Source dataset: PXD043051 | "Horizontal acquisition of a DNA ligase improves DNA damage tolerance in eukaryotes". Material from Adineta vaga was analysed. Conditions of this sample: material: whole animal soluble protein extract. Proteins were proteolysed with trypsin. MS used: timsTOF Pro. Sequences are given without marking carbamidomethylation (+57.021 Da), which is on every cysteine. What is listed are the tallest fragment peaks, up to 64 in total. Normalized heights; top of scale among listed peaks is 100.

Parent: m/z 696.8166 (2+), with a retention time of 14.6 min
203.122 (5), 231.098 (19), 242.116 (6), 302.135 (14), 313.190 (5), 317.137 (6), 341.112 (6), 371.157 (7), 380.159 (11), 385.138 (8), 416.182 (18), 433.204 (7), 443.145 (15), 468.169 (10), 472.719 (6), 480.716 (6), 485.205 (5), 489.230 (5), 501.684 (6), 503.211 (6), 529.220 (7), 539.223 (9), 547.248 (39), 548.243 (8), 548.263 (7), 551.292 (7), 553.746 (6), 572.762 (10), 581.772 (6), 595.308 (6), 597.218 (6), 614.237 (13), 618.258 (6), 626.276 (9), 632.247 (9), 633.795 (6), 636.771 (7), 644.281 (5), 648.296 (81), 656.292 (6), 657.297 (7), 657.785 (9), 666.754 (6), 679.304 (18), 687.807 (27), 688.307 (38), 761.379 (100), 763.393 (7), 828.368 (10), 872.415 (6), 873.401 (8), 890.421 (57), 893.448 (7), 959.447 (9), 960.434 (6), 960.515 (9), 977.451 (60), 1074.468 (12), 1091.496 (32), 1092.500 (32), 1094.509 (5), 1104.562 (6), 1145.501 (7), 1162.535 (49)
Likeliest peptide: TEANSELTNEER (confidence 0.99)
Mods: none
Error: +1.6 ppm
Intensity explained: 73%
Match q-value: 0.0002
Measured neutral mass: 1391.619 Da
Residues the ladder does not order: T1-E2, E10-R12
Interpreted peaks:
203.122 5 ?
231.098 19 b2+
242.116 6 ?
302.135 14 b3+
313.190 5 ?
317.137 6 ?
341.112 6 ?
371.157 7 ?
380.159 11 ?
385.138 8 ?
416.182 18 b4+
433.204 7 y3+
443.145 15 ?
468.169 10 ?
472.719 6 ?
480.716 6 y8-NH3++
485.205 5 b5-H2O+
489.230 5 y8++
501.684 6 ?
503.211 6 b5+
529.220 7 ?
539.223 9 ?
547.248 39 y4+
548.243 8 ?
548.263 7 ?
551.292 7 ?
553.746 6 ?
572.762 10 y10-H2O++
581.772 6 y10++
595.308 6 ?
597.218 6 ?
614.237 13 b6-H2O+
618.258 6 ?
626.276 9 ?
632.247 9 b6+
633.795 6 ?
636.771 7 ?
644.281 5 ?
648.296 81 y5+
656.292 6 ?
657.297 7 ?
657.785 9 ?
666.754 6 ?
679.304 18 ?
687.807 27 p-H2O++
688.307 38 p-NH3++
761.379 100 y6+
763.393 7 ?
828.368 10 b8-H2O+
872.415 6 y7-H2O+
873.401 8 y7-NH3+
890.421 57 y7+
893.448 7 ?
959.447 9 y8-H2O+
960.434 6 b9+
960.515 9 ?
977.451 60 y8+
1074.468 12 y9-NH3+
1091.496 32 y9+
1092.500 32 y9+ 13C
1094.509 5 ?
1104.562 6 ?
1145.501 7 y10-NH3+
1162.535 49 y10+